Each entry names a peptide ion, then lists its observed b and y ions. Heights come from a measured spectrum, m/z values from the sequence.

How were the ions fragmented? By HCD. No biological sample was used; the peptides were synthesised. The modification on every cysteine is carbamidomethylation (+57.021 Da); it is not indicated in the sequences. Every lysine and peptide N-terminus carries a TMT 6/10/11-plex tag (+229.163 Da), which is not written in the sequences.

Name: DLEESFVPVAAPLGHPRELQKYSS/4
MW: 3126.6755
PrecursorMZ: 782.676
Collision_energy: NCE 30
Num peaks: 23
345.197 1 b1
458.281 2 b2
580.991 10 y13^3+
587.324 5 b3
604.670 3 y14^3+
628.349 2 y15^3+
668.875 5 y9^2+
693.723 27 y17^3+
716.366 7 b4
726.746 1 y18^3+
737.404 3 y10^2+
765.915 7 y11^2+
803.398 26 b5
822.457 3 y12^2+
870.983 72 y13^2+
906.502 23 y14^2+
942.020 39 y15^2+
950.467 42 b6
991.555 8 y16^2+
1040.081 100 y17^2+
1049.535 36 b7
1089.615 1 y18^2+
1336.742 1 y9

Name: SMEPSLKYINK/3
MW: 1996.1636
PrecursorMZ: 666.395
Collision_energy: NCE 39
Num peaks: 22
317.202 68 b1
376.276 69 y1
448.243 43 b2
490.319 65 y2
562.366 20 y5^2+
577.285 100 b3
603.403 37 y3
616.360 49 b7^2+
618.908 9 y6^2+
662.424 6 y7^2+
674.338 6 b4
697.891 28 b8^2+
710.950 80 y8^2+
754.433 12 b9^2+
761.370 14 b5
766.466 45 y4
775.471 9 y9^2+
811.455 9 b10^2+
840.992 9 y10^2+
874.454 9 b6
1123.724 3 y5
1420.893 2 y8

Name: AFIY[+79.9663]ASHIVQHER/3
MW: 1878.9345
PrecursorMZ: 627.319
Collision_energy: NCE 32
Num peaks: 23
175.119 52 y1
301.207 9 b1
304.162 7 y2
391.219 4 y6^2+
441.220 14 y3
448.276 6 b2
459.749 28 y7^2+
503.265 10 y8^2+
538.783 5 y9^2+
550.262 66 b7^2+
561.360 19 b3
569.279 40 y4
606.804 25 b8^2+
656.339 12 b9^2+
668.347 100 y5
720.368 9 b10^2+
781.432 57 y6
804.389 11 b4
853.419 13 b12^2+
875.427 22 b5
918.490 6 y7
962.459 24 b6
1005.522 7 y8

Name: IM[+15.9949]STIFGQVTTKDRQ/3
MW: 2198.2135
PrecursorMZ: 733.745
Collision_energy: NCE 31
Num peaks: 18
147.076 21 y1
303.178 100 y2
343.254 43 b1
489.283 7 y6^2+
538.817 14 y7^2+
602.846 7 y8^2+
631.357 21 y9^2+
678.369 7 b4
704.891 21 y10^2+
761.433 21 y11^2+
791.453 29 b5
811.957 14 y12^2+
855.473 21 y13^2+
876.510 7 y5
928.991 29 y14^2+
949.029 71 b13^2+
977.558 21 y6
1123.602 14 b8

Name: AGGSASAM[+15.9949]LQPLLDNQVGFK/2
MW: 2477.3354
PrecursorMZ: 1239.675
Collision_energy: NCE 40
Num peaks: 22
301.207 31 b1
358.229 15 b2
376.276 70 y1
415.250 19 b3
502.282 43 b4
523.344 30 y2
573.319 41 b5
580.366 100 y3
660.351 62 b6
679.434 37 y4
731.389 82 b7
807.493 12 y5
874.484 5 y13^2+
878.424 21 b8
921.536 36 y6
991.508 9 b9
1036.562 17 y7
1119.567 12 b10
1149.646 11 y8
1262.731 2 y9
1359.783 22 y10
1600.926 2 y12

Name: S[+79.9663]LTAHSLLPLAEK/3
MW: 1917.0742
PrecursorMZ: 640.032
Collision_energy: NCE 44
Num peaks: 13
376.276 96 y1
393.750 3 y5^2+
397.169 12 b1
410.202 91 b5^2+
453.718 59 b6^2+
505.318 52 y2
510.253 5 b2
576.355 100 y3
611.300 7 b3
682.337 31 b4
689.440 36 y4
786.492 72 y5
899.576 3 y6

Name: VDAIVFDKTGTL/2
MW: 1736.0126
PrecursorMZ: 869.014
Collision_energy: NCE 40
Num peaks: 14
329.239 28 b1
444.266 100 b2
515.303 77 b3
628.387 63 b4
673.908 9 b8^2+
727.455 39 b5
748.477 38 y5
752.942 5 b10^2+
863.504 9 y6
874.524 9 b6
989.551 30 b7
1010.572 16 y7
1109.640 16 y8
1293.762 7 y10

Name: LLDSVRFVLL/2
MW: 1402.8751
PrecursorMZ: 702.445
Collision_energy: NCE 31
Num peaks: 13
132.102 4 y1
245.186 14 y2
343.254 38 b1
456.338 12 b2
457.287 21 b6^2+
530.821 12 b7^2+
571.365 100 b3
580.355 34 b8^2+
636.898 58 b9^2+
757.466 7 b5
833.524 96 y7
948.551 13 y8
1061.635 24 y9

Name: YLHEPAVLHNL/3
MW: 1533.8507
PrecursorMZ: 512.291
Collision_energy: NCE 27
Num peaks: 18
132.102 4 y1
246.145 8 y2
322.192 69 b3^2+
382.227 64 y7^2+
383.204 9 y3
386.713 100 b4^2+
470.758 7 b6^2+
496.288 8 y4
506.318 27 b2
520.292 13 b7^2+
576.834 13 b8^2+
595.356 8 y5
643.377 20 b3
645.364 12 b9^2+
666.393 8 y6
763.446 58 y7
772.419 38 b4
892.489 5 y8

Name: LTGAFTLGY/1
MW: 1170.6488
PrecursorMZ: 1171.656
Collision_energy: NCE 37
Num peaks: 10
182.081 2 y1
239.103 2 y2
343.254 54 b1
444.302 33 b2
501.323 64 b3
572.361 100 b4
719.429 67 b5
820.477 42 b6
933.561 7 b7
990.582 6 b8

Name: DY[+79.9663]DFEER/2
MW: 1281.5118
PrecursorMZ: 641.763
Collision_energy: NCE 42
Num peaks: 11
175.119 100 y1
304.162 87 y2
345.197 31 b1
433.204 7 y3
580.273 54 y4
588.227 12 b2
695.299 4 y5
703.254 92 b3
850.322 18 b4
938.329 10 y6
979.365 11 b5